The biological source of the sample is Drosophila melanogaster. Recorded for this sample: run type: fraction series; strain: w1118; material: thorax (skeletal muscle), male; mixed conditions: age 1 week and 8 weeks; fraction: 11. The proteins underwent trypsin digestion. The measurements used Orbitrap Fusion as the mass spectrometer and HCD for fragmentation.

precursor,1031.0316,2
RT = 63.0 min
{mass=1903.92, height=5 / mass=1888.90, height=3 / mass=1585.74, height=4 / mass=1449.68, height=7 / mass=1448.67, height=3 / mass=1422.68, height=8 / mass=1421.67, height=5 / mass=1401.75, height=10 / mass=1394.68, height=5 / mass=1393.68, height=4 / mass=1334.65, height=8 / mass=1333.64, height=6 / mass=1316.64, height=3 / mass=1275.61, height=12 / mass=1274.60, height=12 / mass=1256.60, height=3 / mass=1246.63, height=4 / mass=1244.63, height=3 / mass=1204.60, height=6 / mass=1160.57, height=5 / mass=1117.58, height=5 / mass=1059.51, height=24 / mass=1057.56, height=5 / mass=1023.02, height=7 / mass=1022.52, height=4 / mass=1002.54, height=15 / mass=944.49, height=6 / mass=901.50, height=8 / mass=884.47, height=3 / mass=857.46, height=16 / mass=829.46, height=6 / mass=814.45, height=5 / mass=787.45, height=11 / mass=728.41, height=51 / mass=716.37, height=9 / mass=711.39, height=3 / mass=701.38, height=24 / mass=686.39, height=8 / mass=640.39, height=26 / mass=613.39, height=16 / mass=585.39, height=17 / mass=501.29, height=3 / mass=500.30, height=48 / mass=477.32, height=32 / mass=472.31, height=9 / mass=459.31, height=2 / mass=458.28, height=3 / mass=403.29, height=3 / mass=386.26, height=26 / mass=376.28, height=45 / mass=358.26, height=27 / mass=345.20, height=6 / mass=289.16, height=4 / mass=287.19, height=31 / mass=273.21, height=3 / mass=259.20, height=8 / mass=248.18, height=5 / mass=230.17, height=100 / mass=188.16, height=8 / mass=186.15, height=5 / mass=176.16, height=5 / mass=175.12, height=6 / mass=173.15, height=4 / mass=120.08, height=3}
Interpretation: (tmt)-GVNIDESDTNFYTK(tmt) - 0.99
Calculated monoisotopic mass: 2060.0468 Da
Intensity explained: 81%
Bonds covered: 13 of 13
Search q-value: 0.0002
Organism: Drosophila melanogaster
Order not shown by the fragments: none
Fragment annotation: 230.17 = cleaved tag, 728.41 = b5, 500.30 = b3, 376.28 = y1, 477.32 = y2, 287.19 = b1, 358.26 = a2, 386.26 = b2, 640.39 = y3, 1059.51 = b8, 585.39 = a4, 857.46 = b6, 613.39 = b4, 1002.54 = y6, 1275.61 = b10 M+1, 1274.60 = b10, 787.45 = y4, 472.31 = a3, 901.50 = y5, 259.20 = a1, 1422.68 = b11 M+1, 1334.65 = y9 M+1, 1023.02 = parent-NH3²⁺ M+1, 1204.60 = y8, 829.46 = a6, 944.49 = b7, 1333.64 = y9, 1421.67 = b11, 1394.68 = a11 M+1, 1160.57 = b9, 1117.58 = y7, 1022.52 = parent-NH3²⁺, 1393.68 = a11, 120.08 = F immonium, 1448.67 = y10, 711.39 = b5-NH3, 1256.60 = b10-H2O, 884.47 = y5-NH3, 459.31 = y2-H2O